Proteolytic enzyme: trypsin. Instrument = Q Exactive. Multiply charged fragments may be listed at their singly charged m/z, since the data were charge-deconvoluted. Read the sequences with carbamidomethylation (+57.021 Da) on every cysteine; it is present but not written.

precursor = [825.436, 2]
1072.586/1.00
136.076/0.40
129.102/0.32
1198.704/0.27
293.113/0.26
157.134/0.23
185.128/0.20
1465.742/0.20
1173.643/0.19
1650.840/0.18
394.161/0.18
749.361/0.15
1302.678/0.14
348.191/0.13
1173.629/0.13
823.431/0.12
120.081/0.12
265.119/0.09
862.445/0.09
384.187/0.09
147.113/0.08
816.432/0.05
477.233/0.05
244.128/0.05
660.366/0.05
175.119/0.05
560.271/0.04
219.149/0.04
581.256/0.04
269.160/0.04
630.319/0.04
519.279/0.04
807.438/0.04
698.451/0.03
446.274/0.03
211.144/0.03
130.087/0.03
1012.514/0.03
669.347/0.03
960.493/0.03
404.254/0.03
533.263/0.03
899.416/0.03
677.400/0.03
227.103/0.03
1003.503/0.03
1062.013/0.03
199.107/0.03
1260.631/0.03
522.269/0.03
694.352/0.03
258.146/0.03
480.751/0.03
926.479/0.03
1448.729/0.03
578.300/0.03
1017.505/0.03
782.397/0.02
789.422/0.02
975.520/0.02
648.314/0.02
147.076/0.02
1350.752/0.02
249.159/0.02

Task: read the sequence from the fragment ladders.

The uncharged mass of the precursor at m/z 825.436 (2+) is 1648.857 Da.

The y series is read from the C-terminus and starts from water plus a proton (19.018):
y1 147.113: +128.095 = K
y3 404.254: +257.141 = possibly E + K, or R + T
y4 519.279: +115.025 = D
y5 648.314: +129.035 = E
y6 749.361: +101.047 = T
y7 862.445: +113.084 = L/I
y8 975.520: +113.075 = L/I
y9 1072.586: +97.066 = P
y10 1173.643: +101.057 = T
y11 1302.678: +129.035 = E
y12 1465.742: +163.064 = Y
End of the y ladder to MH+: 184.12 = possibly A + L/I

b ladder as read from the N-terminus, with a proton (1.007) as the base:
b2 185.128: +184.121 = possibly A + L/I
b3 348.191: +163.063 = Y
b4 477.233: +129.042 = E

Together the steps give (184.121 Da)YETPLLTED(257.141 Da)K, with each open stretch written as its mass. L = Leu or Ile.

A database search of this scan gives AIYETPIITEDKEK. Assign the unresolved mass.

184.121: AI, 184.121 by calculation
257.141: KE, 257.138 by calculation
Whole peptide: calculated 1648.856 Da, measured 1648.857.

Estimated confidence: 99%
Interpreted peaks: 147.113 y1 | 404.254 y3 | 519.279 y4 | 648.314 y5 | 749.361 y6 | 862.445 y7 | 975.520 y8 | 1072.586 y9 | 1173.643 y10 | 1302.678 y11 | 1465.742 y12 | 185.128 b2 | 348.191 b3 | 477.233 b4 | 129.102 y1-H2O | 130.087 y1-NH3 | 258.146 y2-H2O | 630.319 y5-H2O | 1448.729 y12-NH3 | 560.271 b5-H2O | 157.134 a2 | 816.432 prec-H2O^2 | 199.107 internal TP | 211.144 internal PI | 244.128 internal DK | 265.119 internal YE-CO | 293.113 internal YE | 394.161 internal YET | 669.347 internal PIITED | 136.076 Imm-Y